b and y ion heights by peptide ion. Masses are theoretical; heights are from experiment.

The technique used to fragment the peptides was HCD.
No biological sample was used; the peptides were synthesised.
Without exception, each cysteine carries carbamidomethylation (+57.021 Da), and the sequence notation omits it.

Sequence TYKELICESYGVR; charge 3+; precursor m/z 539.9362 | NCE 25
mz=581.304, relInt=100, label=y5 / mz=710.347, relInt=77, label=y6 / mz=677.345, relInt=73, label=y11++ / mz=870.377, relInt=65, label=y7 / mz=635.340, relInt=59, label=b5 / mz=435.692, relInt=58, label=y7++ / mz=494.272, relInt=53, label=y4 / mz=331.209, relInt=51, label=y3 /
mz=748.424, relInt=46, label=b6 / mz=265.118, relInt=15, label=b2 / mz=454.731, relInt=14, label=b7++ / mz=758.877, relInt=13, label=y12++ / mz=492.234, relInt=11, label=y8++ / mz=175.119, relInt=10, label=y1 / mz=519.252, relInt=9, label=b8++ / mz=374.716, relInt=8, label=b6++ /
mz=522.256, relInt=8, label=b4 / mz=291.156, relInt=7, label=y5++ / mz=908.455, relInt=7, label=b7 / mz=247.640, relInt=6, label=y4++ / mz=562.768, relInt=6, label=b9++ / mz=274.187, relInt=4, label=y2 / mz=1037.497, relInt=4, label=b8 / mz=318.174, relInt=3, label=b5++ /
mz=393.213, relInt=3, label=b3 / mz=548.776, relInt=3, label=y9++ / mz=1124.529, relInt=3, label=b9 / mz=983.461, relInt=2, label=y8 / mz=1096.546, relInt=2, label=y9 / mz=1225.588, relInt=2, label=y10 / mz=355.677, relInt=1, label=y6++

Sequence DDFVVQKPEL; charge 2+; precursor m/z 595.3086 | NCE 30
mz=378.130, relInt=100, label=b3 / mz=713.419, relInt=83, label=y6 / mz=358.197, relInt=50, label=y3 / mz=486.292, relInt=45, label=y4 / mz=231.061, relInt=36, label=b2 / mz=477.198, relInt=34, label=b4 / mz=812.488, relInt=32, label=y7 / mz=614.351, relInt=29, label=y5 /
mz=576.266, relInt=5, label=b5 / mz=959.556, relInt=5, label=y8 / mz=132.102, relInt=4, label=y1 / mz=357.213, relInt=4, label=y6++ / mz=704.325, relInt=2, label=b6 / mz=1058.515, relInt=2, label=b9

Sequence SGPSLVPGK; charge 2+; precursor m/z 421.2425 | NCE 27
mz=349.216, relInt=100, label=y7++ / mz=301.187, relInt=54, label=y3 / mz=600.372, relInt=13, label=y6 / mz=400.255, relInt=10, label=y4 / mz=145.061, relInt=6, label=b2 / mz=513.340, relInt=6, label=y5 / mz=377.727, relInt=5, label=y8++ / mz=697.424, relInt=5, label=y7 /
mz=204.134, relInt=4, label=y2 / mz=147.113, relInt=3, label=y1 / mz=242.114, relInt=2, label=b3 / mz=442.230, relInt=2, label=b5 / mz=541.298, relInt=2, label=b6 / mz=329.146, relInt=1, label=b4

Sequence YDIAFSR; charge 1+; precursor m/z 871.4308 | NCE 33
mz=593.341, relInt=100, label=y5 / mz=392.182, relInt=24, label=b3 / mz=175.119, relInt=16, label=y1 / mz=463.219, relInt=15, label=b4 / mz=279.098, relInt=7, label=b2 / mz=262.151, relInt=4, label=y2 / mz=480.257, relInt=4, label=y4 / mz=409.219, relInt=3, label=y3 /
mz=610.287, relInt=3, label=b5

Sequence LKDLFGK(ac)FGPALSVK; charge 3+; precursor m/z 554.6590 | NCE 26
mz=671.409, relInt=100, label=y7 / mz=818.477, relInt=87, label=y8 / mz=614.387, relInt=63, label=y6 / mz=844.493, relInt=38, label=b7 / mz=307.697, relInt=33, label=y6++ / mz=336.208, relInt=17, label=y7++ / mz=422.750, relInt=14, label=b7++ / mz=409.742, relInt=12, label=y8++ /
mz=617.366, relInt=11, label=b5 / mz=774.943, relInt=11, label=y14++ / mz=333.213, relInt=10, label=y3 / mz=517.334, relInt=10, label=y5 / mz=446.297, relInt=9, label=y4 / mz=596.840, relInt=8, label=y11++ / mz=494.795, relInt=7, label=y9++ / mz=991.561, relInt=7, label=b8 /
mz=470.297, relInt=6, label=b4 / mz=242.186, relInt=5, label=b2 / mz=357.213, relInt=5, label=b3 / mz=674.387, relInt=5, label=b6 / mz=1048.583, relInt=5, label=b9 / mz=147.113, relInt=4, label=y1 / mz=523.306, relInt=4, label=y10++ / mz=524.795, relInt=4, label=b9++ /
mz=1045.604, relInt=4, label=y10 / mz=246.181, relInt=3, label=y2 / mz=496.284, relInt=3, label=b8++ / mz=988.583, relInt=1, label=y9

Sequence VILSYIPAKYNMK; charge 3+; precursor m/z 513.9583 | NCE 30
mz=851.444, relInt=100, label=y7 / mz=664.358, relInt=30, label=y11++ / mz=426.226, relInt=21, label=y7++ / mz=213.160, relInt=19, label=b2 / mz=607.816, relInt=16, label=y10++ / mz=147.113, relInt=7, label=y1 / mz=964.528, relInt=7, label=y8 / mz=555.260, relInt=5, label=y4 /
mz=697.381, relInt=5, label=b12++ / mz=482.768, relInt=4, label=y8++ / mz=564.299, relInt=4, label=y9++ / mz=683.354, relInt=4, label=y5 / mz=720.900, relInt=4, label=y12++ / mz=1127.592, relInt=4, label=y9 / mz=1214.624, relInt=4, label=y10 / mz=754.392, relInt=3, label=y6 /
mz=392.196, relInt=1, label=y3

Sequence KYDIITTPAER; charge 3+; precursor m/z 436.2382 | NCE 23
mz=472.251, relInt=100, label=y4 / mz=236.629, relInt=59, label=y4++ / mz=520.277, relInt=33, label=b4 / mz=674.347, relInt=24, label=y6 / mz=633.361, relInt=19, label=b5 / mz=573.299, relInt=16, label=y5 / mz=375.199, relInt=9, label=y3 / mz=734.408, relInt=8, label=b6 /
mz=287.153, relInt=6, label=y5++ / mz=835.456, relInt=6, label=b7 / mz=175.119, relInt=4, label=y1 / mz=304.162, relInt=3, label=y2 / mz=367.708, relInt=3, label=b6++ / mz=407.193, relInt=3, label=b3 / mz=317.184, relInt=1, label=b5++